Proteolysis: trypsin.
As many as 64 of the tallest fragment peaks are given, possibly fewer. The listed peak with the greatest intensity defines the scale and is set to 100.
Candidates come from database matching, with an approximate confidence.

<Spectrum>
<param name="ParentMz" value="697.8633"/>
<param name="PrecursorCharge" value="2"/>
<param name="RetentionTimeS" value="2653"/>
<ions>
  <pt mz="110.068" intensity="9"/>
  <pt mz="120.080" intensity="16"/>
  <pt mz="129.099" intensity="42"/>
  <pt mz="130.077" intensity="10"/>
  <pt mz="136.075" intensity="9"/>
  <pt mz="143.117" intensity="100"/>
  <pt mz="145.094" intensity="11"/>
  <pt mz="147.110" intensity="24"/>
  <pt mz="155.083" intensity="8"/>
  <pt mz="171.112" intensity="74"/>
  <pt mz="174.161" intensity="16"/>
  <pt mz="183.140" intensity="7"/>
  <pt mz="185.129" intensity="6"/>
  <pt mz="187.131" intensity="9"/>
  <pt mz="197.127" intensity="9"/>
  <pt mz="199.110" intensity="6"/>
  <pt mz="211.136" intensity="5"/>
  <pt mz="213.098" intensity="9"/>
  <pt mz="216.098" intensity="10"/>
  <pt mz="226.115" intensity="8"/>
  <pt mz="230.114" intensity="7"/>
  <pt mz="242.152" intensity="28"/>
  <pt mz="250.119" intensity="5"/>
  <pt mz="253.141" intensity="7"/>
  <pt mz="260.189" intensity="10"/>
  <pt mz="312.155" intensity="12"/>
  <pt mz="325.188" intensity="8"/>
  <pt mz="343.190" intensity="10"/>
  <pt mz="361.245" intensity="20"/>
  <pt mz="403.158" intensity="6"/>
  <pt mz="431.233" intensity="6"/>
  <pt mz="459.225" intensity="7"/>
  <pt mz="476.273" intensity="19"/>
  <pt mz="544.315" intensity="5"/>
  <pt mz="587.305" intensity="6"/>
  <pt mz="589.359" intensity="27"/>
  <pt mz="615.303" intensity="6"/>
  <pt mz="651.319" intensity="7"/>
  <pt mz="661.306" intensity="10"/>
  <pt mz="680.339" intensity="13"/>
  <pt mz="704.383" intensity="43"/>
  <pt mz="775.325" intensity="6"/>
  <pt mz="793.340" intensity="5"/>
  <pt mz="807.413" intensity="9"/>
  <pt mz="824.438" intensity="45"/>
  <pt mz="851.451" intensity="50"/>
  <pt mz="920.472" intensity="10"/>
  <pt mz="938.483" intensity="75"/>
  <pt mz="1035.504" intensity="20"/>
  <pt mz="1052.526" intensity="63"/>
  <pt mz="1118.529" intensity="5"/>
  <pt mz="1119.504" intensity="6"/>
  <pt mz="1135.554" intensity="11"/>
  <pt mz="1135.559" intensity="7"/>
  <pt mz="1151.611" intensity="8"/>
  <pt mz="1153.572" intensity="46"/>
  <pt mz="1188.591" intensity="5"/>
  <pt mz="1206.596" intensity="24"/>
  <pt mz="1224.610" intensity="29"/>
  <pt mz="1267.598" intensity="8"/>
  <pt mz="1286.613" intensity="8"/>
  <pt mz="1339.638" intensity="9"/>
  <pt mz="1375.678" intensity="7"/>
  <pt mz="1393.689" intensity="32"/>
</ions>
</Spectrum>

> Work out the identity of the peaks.
* 120.080 = imm(F)
* 143.117 = a2
* 147.110 = y1
* 171.112 = b2
* 185.129 = LA internal
* 216.098 = TN internal
* 242.152 = b3
* 325.188 = b4-H2O
* 361.245 = y3
* 476.273 = y4
* 589.359 = y5
* 704.383 = y6
* 851.451 = y7
* 920.472 = y8-H2O
* 938.483 = y8
* 1035.504 = y9-NH3
* 1052.526 = y9
* 1135.559 = y10-H2O
* 1153.572 = y10
* 1206.596 = y11-H2O
* 1224.610 = y11

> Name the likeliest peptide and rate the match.
GLATNSFDLDTLK [secure]

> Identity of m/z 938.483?
The ion observed at m/z 938.483 is y8. It represents the last 8 residues (SFDLDTLK), charge 1+.